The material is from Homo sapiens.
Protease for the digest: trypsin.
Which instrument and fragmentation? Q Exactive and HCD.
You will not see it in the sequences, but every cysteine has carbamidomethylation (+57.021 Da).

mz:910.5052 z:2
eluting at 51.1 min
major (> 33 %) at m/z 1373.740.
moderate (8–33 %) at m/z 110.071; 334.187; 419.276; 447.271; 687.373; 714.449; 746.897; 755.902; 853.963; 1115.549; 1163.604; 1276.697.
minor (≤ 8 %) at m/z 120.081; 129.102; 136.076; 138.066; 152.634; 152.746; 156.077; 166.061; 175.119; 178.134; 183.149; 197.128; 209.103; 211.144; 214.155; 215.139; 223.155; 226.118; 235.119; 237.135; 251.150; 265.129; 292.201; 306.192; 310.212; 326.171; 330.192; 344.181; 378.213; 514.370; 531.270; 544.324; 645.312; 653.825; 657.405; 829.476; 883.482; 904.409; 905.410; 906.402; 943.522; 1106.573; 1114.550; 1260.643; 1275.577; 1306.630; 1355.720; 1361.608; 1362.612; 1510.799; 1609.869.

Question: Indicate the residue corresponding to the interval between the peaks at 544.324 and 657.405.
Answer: That is a gap of 113.081, so it matches leucine or isoleucine (L/I) (residue mass 113.084).

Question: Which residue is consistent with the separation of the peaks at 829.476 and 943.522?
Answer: Gap: 114.046 | Match: asparagine (N) | Residue mass: 114.043

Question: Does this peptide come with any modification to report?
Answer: Modifications to report: none.

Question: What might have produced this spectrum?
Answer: IPVHPIGYNDAEILLR, probability 99%

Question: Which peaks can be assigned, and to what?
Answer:
  175.119 y1
  514.370 y4
  714.449 y6
  829.476 y7
  943.522 y8
  1163.604 y10
  1276.697 y11
  1373.740 y12
  687.373 y12^2+
  1510.799 y13
  755.902 y13^2+
  1609.869 y14
  853.963 y15^2+
  211.144 b2
  310.212 b3
  447.271 b4
  544.324 b5
  657.405 b6
  1306.630 b12
  653.825 b12^2+
  1355.720 y12-H2O
  746.897 y13-H2O^2+
  292.201 b3-H2O
  645.312 b12-NH3^2+
  183.149 a2
  419.276 a4
  197.128 int(PV)
  235.119 int(HP)
  237.135 int(VH)
  334.187 int(PVH)
  110.071 Imm-H
  136.076 Imm-Y